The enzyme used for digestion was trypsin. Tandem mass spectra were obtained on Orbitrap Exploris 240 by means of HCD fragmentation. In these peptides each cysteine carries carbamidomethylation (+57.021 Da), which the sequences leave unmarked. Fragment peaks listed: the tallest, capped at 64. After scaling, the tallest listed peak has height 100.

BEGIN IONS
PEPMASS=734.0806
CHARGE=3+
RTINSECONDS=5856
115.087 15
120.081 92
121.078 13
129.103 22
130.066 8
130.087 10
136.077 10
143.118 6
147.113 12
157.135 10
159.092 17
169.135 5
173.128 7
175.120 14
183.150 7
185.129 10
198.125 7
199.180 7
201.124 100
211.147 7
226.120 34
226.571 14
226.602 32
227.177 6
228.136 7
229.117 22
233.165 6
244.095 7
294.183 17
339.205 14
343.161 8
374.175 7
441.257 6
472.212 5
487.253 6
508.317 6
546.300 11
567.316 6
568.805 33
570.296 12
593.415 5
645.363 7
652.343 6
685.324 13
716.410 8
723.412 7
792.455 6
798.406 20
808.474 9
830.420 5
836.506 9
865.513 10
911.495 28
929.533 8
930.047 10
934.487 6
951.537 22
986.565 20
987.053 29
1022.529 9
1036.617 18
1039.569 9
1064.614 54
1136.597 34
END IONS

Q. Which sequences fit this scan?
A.
1) DLNEIRPILPQLLDEFFK, confident, 99%

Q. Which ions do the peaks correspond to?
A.
147.11  y1
294.18  y2
441.26  y3
570.30  y4
685.32  y5
798.41  y6
911.50  y7
1039.57  y8
1136.60  y9
568.81  y9++
808.47  y13++
929.53  y15++
986.57  y16++
229.12  b2
343.16  b3
472.21  b4
951.54  b8
1064.61  b9
645.36  b11++
129.10  y1-H2O
130.09  y1-NH3
1022.53  y8-NH3
934.49  b8-NH3
201.12  a2
1036.62  a9
183.15  int PI-CO
198.13  int PQ-CO
199.18  int IL-CO
211.15  int PI
226.12  int PQ
227.18  int IL
228.14  int LN
244.10  int NE
339.21  int LPQ
567.32  int PQLLD
120.08  imm(F)

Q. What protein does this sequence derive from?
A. Importin beta-like SAD2 (SAD2, F4IRR2), residues 537 to 554 (not unique: other genes encoding it, 1).

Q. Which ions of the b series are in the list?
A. b2, b3, b4, b8, b9 and b11.